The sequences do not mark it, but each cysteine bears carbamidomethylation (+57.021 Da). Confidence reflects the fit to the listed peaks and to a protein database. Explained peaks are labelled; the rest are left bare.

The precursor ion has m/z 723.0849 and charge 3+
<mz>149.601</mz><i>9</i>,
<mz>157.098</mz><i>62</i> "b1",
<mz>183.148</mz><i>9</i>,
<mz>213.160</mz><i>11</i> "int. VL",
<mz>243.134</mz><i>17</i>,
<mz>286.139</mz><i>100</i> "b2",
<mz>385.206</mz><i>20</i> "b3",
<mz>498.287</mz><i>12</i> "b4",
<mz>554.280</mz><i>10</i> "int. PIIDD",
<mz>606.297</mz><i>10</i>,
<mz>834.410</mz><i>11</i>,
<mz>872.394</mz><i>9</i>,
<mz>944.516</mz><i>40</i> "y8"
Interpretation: (+43.01)-IEVLVADKLAKPIIDDIMK
Confidence in the match: 40%
Runners-up: none found

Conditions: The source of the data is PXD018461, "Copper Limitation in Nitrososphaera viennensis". The sample was prepared from Nitrososphaera viennensis EN76. Sample conditions: strain: EN76; material: cells; treatment: copper limitation (TETA chelator); time: 13 days; extract: TRIzol protein extract. enzyme=trypsin. MS used: Q Exactive Plus. Processing: isotope clusters collapsed and converted to charge 1; other peaks left as measured.